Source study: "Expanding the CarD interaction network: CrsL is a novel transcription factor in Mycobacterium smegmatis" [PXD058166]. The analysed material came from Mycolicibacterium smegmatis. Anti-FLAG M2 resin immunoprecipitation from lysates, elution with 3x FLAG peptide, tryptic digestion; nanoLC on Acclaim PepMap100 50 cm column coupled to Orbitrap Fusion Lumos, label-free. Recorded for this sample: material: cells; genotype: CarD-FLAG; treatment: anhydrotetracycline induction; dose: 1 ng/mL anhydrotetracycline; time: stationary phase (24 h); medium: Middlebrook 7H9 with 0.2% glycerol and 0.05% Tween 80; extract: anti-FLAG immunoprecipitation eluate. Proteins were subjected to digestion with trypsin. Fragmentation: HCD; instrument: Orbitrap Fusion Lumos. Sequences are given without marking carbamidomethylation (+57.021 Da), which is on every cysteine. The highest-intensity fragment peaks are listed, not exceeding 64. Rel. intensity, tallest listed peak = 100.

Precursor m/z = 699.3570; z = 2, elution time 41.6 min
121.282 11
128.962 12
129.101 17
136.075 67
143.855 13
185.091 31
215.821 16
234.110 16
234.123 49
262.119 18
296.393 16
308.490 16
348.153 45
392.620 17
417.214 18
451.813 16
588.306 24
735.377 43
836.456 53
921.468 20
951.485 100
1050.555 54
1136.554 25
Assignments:
* 836.456 = y8
* 951.485 = y9 +D
* 1050.555 = y10 +V
* 185.091 = b2 +SP
* 348.153 = b3 +Y
* 136.075 = Imm-Y
Shortlist: {"SPYVDTATIGFAR": "good"}
PTMs: none | Error: +0.5 ppm | Backbone bonds with an ion: 4 of 12 | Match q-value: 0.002 | Organism: Mycolicibacterium smegmatis | Residues whose order the peaks leave open: S1-P2, T6-R13